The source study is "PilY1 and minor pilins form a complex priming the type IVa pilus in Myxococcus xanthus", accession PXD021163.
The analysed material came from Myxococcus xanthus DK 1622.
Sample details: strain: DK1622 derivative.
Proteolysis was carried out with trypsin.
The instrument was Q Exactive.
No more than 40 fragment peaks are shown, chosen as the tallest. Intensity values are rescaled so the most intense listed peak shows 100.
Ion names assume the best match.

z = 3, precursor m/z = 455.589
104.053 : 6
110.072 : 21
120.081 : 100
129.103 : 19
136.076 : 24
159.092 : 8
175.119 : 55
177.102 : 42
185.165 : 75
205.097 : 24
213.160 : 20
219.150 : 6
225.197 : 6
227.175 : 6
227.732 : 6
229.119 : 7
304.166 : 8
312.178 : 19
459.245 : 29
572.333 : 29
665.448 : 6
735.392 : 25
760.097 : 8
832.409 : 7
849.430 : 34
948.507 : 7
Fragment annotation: imm(F) 120.08 | a2 185.17 | y1 175.12 | int(GF-28) 177.10 | y6 849.43 | y3 459.25 | y4 572.33 | y5 735.39 | imm(Y) 136.08 | int(GF) 205.10 | imm(H) 110.07 | b2 213.16 | y2 312.18 | int(VGF) 304.17 | y6-17 832.41 | y7 948.51
Proposed sequence: IVGFVNYLFHR (0.99)
Mods: none
Elemental formula: C67H97N17O14
Theoretical neutral mass: 1363.7401 Da
Backbone bonds with an ion: 8 of 10
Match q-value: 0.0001
Protein: Acetyltransferase, GNAT family (MXAN_1748, Q1DBH5)
Taxon: Myxococcus xanthus